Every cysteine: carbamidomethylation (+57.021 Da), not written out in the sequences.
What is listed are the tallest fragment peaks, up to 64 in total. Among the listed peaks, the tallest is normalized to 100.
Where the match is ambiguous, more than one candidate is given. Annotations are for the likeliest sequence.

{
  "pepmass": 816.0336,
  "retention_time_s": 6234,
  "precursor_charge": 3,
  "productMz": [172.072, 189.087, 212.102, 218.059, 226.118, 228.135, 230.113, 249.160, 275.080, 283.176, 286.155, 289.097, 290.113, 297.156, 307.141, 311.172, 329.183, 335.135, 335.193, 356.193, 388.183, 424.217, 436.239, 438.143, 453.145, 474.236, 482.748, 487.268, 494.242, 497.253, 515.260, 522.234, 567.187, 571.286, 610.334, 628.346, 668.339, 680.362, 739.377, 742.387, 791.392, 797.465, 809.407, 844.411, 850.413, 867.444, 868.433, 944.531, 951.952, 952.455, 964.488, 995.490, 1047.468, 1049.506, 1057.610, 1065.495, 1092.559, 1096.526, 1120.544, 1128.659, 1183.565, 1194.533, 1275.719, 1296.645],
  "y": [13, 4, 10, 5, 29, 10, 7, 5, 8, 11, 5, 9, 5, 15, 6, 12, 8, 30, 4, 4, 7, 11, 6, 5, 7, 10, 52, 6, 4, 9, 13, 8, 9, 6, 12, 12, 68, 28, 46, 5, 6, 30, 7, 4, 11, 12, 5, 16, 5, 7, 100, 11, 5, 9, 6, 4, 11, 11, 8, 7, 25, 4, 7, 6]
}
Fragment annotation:
424.217,y_4
571.286,y_5 +F
668.339,y_6 +P
739.377,y_7 +A
867.444,y_8 +Q
964.488,y_9 +P
482.748,y_9^2+
1092.559,y_11 +GA
230.113,b_3 +AGT
329.183,b_4 +V
515.260,b_5 +W
628.346,b_6 +I
742.387,b_7 +N
1194.533,b_10 +CYE
850.413,y_8-17
474.236,y_9-17^2+
212.102,b_3-18
311.172,b_4-18
497.253,b_5-18
610.334,b_6-18
1047.468,b_9-18
487.268,a_5
218.059,internal-CG
226.118,internal-PQ
228.135,internal-IN
275.080,internal-NC
286.155,internal-VW
289.097,internal-CGA
297.156,internal-APQ
438.143,internal-NCY
453.145,internal-CYE
522.234,internal-PFGGY
567.187,internal-NCYE
Possible identities:
1. AGTVWINCYECGAPQAPFGGYK (confidence 99%)
Chemical formula: C110H156N28O32S2
Mass error: -3.8 ppm
Explained intensity: 64%
Bond coverage: 13 of 21

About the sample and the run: The biological source of the sample is Nematostella vectensis. Enzyme used for proteolysis: trypsin. Fragmentation was carried out by HCD, with Q Exactive as the instrument.